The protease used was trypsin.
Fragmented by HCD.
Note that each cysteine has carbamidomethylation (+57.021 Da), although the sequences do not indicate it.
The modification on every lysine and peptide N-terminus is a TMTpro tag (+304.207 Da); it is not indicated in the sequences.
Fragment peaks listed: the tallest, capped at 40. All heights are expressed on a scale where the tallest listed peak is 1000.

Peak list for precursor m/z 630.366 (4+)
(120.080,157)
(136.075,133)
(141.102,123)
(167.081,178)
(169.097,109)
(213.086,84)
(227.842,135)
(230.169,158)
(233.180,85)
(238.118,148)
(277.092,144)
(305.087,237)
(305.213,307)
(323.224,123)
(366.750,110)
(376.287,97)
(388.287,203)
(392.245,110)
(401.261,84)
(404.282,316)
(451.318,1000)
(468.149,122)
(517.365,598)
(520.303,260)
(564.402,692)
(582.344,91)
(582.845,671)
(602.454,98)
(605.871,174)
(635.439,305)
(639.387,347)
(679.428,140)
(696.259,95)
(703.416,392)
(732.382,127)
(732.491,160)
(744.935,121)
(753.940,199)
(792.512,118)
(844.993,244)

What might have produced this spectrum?
1. SQPDKLQTLS[Phospho]PALK (prob. 98%)

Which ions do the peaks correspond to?
141.102 = PA-28 internal; 169.097 = PA internal; 213.086 = PD internal; 305.213 = cleaved tag; 366.750 = y4^2; 392.245 = b1; 401.261 = y5-98^2; 451.318 = y1; 520.303 = b2; 564.402 = y2; 582.845 = b5^2; 605.871 = p-98^4; 635.439 = y3; 639.387 = b6^2; 703.416 = b7^2; 732.382 = b4; 732.491 = y4; 744.935 = b8-18^2; 753.940 = b8^2; 844.993 = b10-98^2

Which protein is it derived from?
Origin recognition complex subunit 1 (ORC1, Q13415), residues 278 to 291.

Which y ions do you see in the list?
y1, y2, y3 and y4.

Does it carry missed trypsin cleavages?
1; cleavage was missed after K5.

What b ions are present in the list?
b1, b2, b4, b5, b6, b7 and b8.